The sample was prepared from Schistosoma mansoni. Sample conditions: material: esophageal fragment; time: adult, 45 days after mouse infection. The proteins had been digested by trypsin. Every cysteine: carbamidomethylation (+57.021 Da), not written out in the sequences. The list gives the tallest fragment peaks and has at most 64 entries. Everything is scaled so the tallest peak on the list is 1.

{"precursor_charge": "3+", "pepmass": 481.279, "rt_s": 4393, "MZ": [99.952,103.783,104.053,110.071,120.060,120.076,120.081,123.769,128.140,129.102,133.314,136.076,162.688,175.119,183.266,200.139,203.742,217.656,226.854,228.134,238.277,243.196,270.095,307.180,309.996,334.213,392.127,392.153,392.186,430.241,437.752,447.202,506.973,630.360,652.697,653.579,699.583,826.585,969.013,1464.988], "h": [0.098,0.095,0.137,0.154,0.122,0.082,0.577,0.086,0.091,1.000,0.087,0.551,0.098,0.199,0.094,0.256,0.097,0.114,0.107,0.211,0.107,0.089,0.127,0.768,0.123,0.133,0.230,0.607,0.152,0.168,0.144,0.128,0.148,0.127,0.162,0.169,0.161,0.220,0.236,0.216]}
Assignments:
  200.139 a2+
  228.134 b2+
  175.119 y1+
  430.241 y4+
  437.752 y8++
  104.053 imm. M
  630.360 y6+
Match: NLINLMLTVSPAR
Reliability: probable, 90%
Modified residues: none
Chemical formula: C63H112N18O18S
Monoisotopic mass: 1440.8123 Da
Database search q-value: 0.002
Neutral mass: 1440.815 Da